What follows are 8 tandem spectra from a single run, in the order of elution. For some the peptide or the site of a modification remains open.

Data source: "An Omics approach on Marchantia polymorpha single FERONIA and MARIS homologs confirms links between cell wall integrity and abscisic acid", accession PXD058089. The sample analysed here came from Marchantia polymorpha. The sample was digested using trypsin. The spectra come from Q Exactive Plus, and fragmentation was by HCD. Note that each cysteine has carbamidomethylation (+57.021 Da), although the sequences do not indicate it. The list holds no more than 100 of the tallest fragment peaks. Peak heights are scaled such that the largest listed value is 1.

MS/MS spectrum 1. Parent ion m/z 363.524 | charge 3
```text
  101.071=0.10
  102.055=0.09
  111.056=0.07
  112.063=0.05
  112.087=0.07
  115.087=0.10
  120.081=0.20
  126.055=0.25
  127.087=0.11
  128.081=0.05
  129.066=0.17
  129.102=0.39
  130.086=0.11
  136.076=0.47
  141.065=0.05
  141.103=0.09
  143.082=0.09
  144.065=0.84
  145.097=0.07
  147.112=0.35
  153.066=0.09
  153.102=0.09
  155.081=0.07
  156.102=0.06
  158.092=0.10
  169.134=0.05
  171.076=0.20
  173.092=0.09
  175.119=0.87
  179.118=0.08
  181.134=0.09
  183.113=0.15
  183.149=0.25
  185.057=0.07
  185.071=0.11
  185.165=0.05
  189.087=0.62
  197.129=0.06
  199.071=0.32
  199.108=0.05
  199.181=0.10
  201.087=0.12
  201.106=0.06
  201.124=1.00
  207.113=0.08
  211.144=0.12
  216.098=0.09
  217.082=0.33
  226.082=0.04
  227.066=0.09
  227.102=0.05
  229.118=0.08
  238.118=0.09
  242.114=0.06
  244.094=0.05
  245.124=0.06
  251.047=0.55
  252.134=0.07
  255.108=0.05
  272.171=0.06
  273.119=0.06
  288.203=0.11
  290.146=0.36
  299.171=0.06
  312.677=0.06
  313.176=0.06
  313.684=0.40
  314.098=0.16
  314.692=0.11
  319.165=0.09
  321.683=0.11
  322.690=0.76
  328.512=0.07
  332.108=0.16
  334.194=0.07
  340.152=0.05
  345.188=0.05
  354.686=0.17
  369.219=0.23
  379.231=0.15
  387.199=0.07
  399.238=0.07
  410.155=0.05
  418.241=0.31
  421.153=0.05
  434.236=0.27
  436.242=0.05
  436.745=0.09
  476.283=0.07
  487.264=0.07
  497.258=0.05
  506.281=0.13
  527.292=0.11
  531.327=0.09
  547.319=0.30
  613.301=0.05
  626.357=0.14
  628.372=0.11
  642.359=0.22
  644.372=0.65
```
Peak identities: immonium R-NH3 (112.087); y1-NH3 (158.092); y1 (175.119); a2 (189.087); b2-H2O (199.071); b2 (217.082); y2-NH3 (273.119); y2 (290.146); y5-H2O++ (313.684); b3-H2O (314.098); y5++ (322.690); b3 (332.108); y6++ (379.231); y3 (418.241); y7++ (436.745); y8++ (487.264); y4 (531.327); y5-H2O (626.357); y5 (644.372)
Candidates, best first: {"DTDLP[+15.9949]LKDR": "65%"}
Measured neutral mass: 1087.550 Da

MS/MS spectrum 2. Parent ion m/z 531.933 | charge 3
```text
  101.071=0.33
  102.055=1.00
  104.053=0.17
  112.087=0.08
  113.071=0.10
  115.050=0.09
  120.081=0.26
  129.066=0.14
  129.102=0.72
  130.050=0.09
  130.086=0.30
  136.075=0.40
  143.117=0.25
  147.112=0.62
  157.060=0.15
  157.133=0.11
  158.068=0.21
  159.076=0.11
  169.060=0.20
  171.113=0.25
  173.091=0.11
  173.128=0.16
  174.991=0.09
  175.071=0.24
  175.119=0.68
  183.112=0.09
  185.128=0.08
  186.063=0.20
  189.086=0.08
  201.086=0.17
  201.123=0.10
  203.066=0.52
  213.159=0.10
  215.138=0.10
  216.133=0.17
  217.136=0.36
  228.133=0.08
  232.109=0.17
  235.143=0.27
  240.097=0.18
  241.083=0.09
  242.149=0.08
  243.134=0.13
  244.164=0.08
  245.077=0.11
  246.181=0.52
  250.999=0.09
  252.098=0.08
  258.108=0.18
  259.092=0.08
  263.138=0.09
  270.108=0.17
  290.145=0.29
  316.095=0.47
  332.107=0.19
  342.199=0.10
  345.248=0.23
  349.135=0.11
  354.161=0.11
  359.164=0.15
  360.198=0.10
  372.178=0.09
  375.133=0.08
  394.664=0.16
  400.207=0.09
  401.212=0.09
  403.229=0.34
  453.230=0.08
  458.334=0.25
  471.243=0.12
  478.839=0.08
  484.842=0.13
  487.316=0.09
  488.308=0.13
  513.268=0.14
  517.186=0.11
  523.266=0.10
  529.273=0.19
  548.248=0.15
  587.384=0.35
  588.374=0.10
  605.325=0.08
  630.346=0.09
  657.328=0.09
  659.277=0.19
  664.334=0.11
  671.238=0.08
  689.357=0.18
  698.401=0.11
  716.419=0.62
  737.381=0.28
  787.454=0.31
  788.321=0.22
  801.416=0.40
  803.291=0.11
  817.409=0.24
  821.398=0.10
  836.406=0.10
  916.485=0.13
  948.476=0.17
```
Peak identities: immonium Q (101.071); a1 (102.055); immonium M (104.053); y1-H2O (129.102); y1-NH3 (130.086); y1 (147.112); a2 (159.076); b2-H2O (169.060); y3++ (173.128); y2 (246.181); b3-CH4SO (270.108); b3-H2O (316.095); int ELV (342.199); y3 (345.248); int EEL (372.178); b7-H2O++ (394.664); y4 (458.334); int EELV (471.243); y5 (587.384); y11++ (630.346); b6-H2O (659.277); y6-H2O (698.401); y6 (716.419); y7 (787.454); b7-H2O (788.321); y8 (916.485)
Candidates, best first: {"EGM[+15.9949]SKQEAEELVVK via the M+1 peak": "99%"}
Modified residues: oxidation on M3
Elemental formula: C66H113N17O26S
Monoisotopic mass: 1591.7763 Da
Measured neutral mass: 1592.777 Da (M+1 peak)

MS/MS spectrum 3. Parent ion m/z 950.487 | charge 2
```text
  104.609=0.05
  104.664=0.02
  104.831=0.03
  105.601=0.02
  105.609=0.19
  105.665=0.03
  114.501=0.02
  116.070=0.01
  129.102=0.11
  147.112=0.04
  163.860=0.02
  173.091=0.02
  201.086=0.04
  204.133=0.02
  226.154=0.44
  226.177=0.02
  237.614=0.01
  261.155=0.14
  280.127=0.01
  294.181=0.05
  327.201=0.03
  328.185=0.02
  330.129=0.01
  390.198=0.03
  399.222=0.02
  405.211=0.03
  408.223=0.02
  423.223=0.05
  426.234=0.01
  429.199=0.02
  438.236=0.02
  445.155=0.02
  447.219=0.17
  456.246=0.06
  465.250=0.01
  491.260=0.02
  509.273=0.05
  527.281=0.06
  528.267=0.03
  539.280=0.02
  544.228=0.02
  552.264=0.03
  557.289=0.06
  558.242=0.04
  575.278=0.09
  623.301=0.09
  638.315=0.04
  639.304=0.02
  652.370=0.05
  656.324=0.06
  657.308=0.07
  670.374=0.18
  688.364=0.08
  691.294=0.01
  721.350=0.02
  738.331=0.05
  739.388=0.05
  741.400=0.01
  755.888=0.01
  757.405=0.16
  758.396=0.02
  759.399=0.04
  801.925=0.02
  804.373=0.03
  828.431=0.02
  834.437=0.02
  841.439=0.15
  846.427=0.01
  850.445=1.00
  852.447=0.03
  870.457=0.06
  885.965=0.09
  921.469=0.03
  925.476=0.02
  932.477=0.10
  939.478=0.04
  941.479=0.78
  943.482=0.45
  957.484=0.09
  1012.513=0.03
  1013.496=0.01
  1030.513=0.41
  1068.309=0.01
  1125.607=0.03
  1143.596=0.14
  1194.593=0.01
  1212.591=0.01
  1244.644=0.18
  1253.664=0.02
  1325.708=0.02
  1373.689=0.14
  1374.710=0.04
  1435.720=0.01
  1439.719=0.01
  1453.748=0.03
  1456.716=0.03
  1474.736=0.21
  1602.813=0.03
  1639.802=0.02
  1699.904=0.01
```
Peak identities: y1-H2O (129.102); y1 (147.112); a2 (173.091); b2 (201.086); y2 (204.133); int PK (226.154); y3 (261.155); b3-H2O (280.127); int PKT (327.201); y4 (390.198); int TLSP (399.222); b4-H2O (408.223); b4 (426.234); y5 (447.219); int PKTE (456.246); b5-H2O (509.273); b5 (527.281); int PKTET (557.289); y6 (575.278); b6-H2O (638.315); b6-NH3 (639.304); b6 (656.324); int PKTETL (670.374); y7 (688.364); b15++ (755.888); y8 (759.399); y16++ (801.925); y17-H2O++ (841.439); y9 (846.427); y17++ (850.445); b8-H2O (852.447); b8 (870.457); y18++ (885.965); y10-H2O (925.476); b9-H2O (939.478); precursor-H2O++ (941.479); y10 (943.482); b9 (957.484); y11-H2O (1012.513); y11-NH3 (1013.496); y11 (1030.513); y12 (1143.596); b12-H2O (1194.593); y13 (1244.644); y14 (1373.689); b14 (1453.748); y15-H2O (1456.716); y15 (1474.736); y16 (1602.813); b16 (1639.802)
Candidates, best first: {"EAPKTETLSPSALQGEGGK": "99%"}
Modified residues: none
Elemental formula: C80H134N22O31
Monoisotopic mass: 1898.9585 Da
Measured neutral mass: 1898.959 Da

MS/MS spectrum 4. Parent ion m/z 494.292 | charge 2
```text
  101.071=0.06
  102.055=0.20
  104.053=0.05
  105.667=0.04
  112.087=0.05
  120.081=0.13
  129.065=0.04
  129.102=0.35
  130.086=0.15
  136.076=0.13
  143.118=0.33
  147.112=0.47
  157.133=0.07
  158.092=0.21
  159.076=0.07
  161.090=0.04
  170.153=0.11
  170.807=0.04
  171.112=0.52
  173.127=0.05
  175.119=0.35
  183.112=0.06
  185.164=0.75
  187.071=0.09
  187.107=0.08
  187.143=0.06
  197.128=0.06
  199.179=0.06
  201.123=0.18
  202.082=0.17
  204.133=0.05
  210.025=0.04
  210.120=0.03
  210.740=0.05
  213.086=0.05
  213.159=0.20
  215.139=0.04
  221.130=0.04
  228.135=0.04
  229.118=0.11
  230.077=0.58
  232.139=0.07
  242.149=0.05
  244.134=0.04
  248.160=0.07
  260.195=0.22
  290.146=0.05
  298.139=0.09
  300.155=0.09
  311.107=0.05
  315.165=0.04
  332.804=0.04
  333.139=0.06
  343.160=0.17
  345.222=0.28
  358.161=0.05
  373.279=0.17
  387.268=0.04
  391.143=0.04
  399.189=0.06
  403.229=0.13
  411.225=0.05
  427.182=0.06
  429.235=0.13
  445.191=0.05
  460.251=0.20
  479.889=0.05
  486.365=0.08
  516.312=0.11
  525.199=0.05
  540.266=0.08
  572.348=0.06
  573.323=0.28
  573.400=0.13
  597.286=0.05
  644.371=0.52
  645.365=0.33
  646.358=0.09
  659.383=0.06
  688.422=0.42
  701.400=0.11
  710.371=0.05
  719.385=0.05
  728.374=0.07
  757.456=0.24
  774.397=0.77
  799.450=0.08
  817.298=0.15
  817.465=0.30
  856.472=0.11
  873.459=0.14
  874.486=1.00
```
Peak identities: immonium E (102.055); y1-H2O (129.102); y1-NH3 (130.086); a2 (143.118); y1 (147.112); b2 (171.112); y2 (260.195); b3 (300.155); y3 (373.279); y8-NH3++ (429.235); int EN[+0.9840]SI (445.191); y4 (486.365); y5 (573.400); b6-H2O (597.286); y6 (688.422); b7-H2O (710.371); b7 (728.374); y7-H2O (799.450); y7 (817.465); y8-H2O (856.472); y8 (874.486)
Candidates, best first: {"LGEN[+0.9840]SILIK": "99%"}
Modified residues: deamidation on N4
Elemental formula: C44H78N10O15
Monoisotopic mass: 986.5648 Da
Measured neutral mass: 986.569 Da

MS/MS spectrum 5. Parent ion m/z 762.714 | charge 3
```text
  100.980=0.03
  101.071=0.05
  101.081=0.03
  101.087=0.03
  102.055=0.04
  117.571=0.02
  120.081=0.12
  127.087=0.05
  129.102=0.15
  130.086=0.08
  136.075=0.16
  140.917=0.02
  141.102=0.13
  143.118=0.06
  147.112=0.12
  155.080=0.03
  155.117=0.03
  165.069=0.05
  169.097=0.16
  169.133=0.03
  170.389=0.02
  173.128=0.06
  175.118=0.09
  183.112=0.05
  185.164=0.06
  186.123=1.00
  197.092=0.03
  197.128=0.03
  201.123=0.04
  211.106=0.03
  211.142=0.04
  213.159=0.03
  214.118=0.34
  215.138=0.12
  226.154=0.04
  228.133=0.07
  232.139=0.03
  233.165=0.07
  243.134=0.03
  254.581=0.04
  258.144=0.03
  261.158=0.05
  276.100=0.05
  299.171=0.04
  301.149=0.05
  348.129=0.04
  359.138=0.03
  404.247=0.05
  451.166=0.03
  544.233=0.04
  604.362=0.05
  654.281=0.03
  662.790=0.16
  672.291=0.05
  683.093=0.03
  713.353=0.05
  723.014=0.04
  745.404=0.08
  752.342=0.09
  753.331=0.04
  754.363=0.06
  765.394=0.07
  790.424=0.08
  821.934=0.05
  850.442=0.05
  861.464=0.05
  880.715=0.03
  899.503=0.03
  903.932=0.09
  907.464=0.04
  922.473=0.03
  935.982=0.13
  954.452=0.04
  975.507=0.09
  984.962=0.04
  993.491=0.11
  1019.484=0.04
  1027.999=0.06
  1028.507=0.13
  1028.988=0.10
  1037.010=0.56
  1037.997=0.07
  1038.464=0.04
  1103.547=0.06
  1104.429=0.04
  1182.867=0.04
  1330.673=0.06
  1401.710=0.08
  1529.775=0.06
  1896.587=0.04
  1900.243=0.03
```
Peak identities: immonium Q (101.071); immonium E (102.055); y1-H2O (129.102); y1-NH3 (130.086); y1 (147.112); int SL-CO (173.128); int SL-H2O (183.112); a2 (186.123); b2-NH3 (197.092); int SL (201.123); b2 (214.118); int NL (228.133); y2-H2O (258.144); int GIQ (299.171); b3 (301.149); y3 (404.247); y5 (604.362); y14++ (765.394); y7 (790.424); y15++ (821.934); y16++ (850.442); y8 (861.464); y17++ (907.464); y18++ (935.982); y9 (975.507); y19-NH3++ (984.962); y19++ (993.491); y20-H2O++ (1027.999); y20-NH3++ (1028.507); y20++ (1037.010); y10 (1103.547); y12 (1330.673); y13 (1401.710); y14 (1529.775)
Candidates, best first: {"NVSN[+0.9840]GNGIQANLQNAGESLKEK": "90%"}
Modified residues: deamidation on N4
Elemental formula: C93H156N30O37
Monoisotopic mass: 2285.1248 Da
Measured neutral mass: 2285.120 Da

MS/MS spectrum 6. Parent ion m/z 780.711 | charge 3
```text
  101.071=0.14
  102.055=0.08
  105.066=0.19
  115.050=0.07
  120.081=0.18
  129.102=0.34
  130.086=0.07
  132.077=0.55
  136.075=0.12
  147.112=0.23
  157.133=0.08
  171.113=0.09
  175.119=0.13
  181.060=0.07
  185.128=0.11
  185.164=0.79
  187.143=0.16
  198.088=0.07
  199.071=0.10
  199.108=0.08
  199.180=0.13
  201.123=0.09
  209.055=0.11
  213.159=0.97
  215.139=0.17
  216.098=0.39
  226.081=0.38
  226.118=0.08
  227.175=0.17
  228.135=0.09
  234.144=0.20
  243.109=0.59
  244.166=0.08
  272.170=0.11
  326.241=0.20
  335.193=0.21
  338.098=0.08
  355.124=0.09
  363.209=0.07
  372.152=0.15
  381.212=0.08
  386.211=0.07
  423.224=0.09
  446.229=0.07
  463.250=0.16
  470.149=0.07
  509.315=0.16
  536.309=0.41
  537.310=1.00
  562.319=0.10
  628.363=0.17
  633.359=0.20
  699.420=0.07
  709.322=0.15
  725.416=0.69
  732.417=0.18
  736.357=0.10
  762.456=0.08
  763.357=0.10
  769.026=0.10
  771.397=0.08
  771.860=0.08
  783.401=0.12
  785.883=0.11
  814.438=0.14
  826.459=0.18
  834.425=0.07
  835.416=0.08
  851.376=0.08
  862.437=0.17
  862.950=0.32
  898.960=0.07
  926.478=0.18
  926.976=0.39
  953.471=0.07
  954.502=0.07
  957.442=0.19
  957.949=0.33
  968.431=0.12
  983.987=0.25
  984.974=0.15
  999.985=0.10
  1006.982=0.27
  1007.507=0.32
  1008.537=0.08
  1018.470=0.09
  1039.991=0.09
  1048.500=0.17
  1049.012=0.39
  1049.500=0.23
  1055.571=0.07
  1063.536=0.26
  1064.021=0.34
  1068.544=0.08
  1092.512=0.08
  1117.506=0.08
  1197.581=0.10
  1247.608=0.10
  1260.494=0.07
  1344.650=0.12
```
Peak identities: immonium Q (101.071); immonium E (102.055); immonium F (120.081); y1-H2O (129.102); y1-NH3 (130.086); y1 (147.112); b2-NH3 (226.081); y2 (234.144); b2 (243.109); y3 (335.193); b3-NH3 (355.124); b3 (372.152); y4-NH3 (446.229); y4 (463.250); b4-NH3 (470.149); y5 (562.319); y6 (633.359); y7 (732.417); y14++ (783.401); y16++ (862.437); y18++ (926.478); y18++ isotope (926.976); y19++ (983.987); y20-NH3++ (1039.991); y20++ (1048.500)
Candidates, best first: {"NQEDGAGTSDLDKFQVAVQTSK via the M+2 peak": "98%"}
Modified residues: none
Elemental formula: C97H156N28O39
Monoisotopic mass: 2337.1084 Da
Measured neutral mass: 2339.111 Da (M+2 peak)

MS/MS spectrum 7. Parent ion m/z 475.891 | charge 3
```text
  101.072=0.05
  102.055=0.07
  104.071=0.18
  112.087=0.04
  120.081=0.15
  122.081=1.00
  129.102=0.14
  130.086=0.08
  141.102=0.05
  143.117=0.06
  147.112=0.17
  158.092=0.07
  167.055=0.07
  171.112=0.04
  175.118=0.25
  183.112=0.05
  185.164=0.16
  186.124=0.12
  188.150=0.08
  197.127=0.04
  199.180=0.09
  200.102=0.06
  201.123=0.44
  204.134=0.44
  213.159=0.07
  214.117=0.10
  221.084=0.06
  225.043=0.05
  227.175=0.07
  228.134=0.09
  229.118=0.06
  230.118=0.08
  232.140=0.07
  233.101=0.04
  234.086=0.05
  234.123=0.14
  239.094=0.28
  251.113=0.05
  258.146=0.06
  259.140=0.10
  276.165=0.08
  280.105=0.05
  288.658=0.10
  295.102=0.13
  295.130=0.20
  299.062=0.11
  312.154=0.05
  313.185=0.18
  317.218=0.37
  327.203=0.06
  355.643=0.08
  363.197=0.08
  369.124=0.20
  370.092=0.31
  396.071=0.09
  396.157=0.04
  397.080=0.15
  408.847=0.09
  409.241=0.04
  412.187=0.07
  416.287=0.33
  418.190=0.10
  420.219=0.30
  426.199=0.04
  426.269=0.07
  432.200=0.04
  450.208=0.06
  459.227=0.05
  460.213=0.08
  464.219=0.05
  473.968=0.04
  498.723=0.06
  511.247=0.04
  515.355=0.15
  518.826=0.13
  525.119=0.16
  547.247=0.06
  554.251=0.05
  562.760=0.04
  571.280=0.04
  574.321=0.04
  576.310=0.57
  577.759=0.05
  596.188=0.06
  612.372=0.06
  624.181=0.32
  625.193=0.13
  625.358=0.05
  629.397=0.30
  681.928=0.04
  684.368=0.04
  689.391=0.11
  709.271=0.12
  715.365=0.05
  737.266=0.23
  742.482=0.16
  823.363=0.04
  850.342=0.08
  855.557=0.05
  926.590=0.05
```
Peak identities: immonium E (102.055); immonium R-NH3 (112.087); y1-NH3 (158.092); y1 (175.118); int VGG (214.117); y5-H2O++ (230.118); y2-NH3 (259.140); y2 (276.165); y6++ (288.658); int LVGG (327.203); y3 (363.197); b3 (396.071); y4 (420.219); y5-H2O (459.227); y5-NH3 (460.213); b4 (525.119); y6 (576.310); a5 (596.188); b5 (624.181); y7 (689.391); a6 (709.271); b6 (737.266); b7 (850.342)
Candidates, best first: {"DLNEVILVGGSTR + an iron(III) ion in place of three protons (+52.911 Da) (site open)": "90%"}
Measured neutral mass: 1424.651 Da

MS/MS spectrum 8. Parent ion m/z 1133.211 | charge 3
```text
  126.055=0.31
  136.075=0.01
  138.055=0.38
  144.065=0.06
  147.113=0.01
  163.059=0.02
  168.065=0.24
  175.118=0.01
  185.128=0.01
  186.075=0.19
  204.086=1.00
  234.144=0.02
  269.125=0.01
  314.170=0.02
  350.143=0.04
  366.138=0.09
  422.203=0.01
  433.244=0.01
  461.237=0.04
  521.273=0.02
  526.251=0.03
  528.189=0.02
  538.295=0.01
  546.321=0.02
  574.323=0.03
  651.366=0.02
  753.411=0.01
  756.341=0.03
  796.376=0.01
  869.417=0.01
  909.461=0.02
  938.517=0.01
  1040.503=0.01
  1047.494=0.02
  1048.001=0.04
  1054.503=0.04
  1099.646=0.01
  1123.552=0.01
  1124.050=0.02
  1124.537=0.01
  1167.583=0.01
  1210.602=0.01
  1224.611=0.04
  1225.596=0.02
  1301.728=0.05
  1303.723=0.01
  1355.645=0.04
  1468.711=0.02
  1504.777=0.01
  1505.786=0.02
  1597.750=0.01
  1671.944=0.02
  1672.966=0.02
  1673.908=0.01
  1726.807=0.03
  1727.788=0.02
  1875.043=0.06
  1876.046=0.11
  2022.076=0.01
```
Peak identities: immonium Y (136.075); y1 (147.113); a4 (433.244); b4 (461.237); b5 (574.323); b19++ (1124.537); y20++ (1225.596); y24++ (1468.711); b13 (1505.786)
Candidates, best first: {"SYPLIKNMLEMKGVEM[+15.9949]HETWWSLSQTNK via the M+1 peak": "25%", "SYPLIKNMLEMKGVEM[+15.9949]HETWWSLSQTN[+0.9840]K": "15%", "SYPLIKNMLEM[+15.9949]KGVEMHETWWSLSQTNK via the M+1 peak": "5%"}
Measured neutral mass: 3396.611 Da (M+1 peak)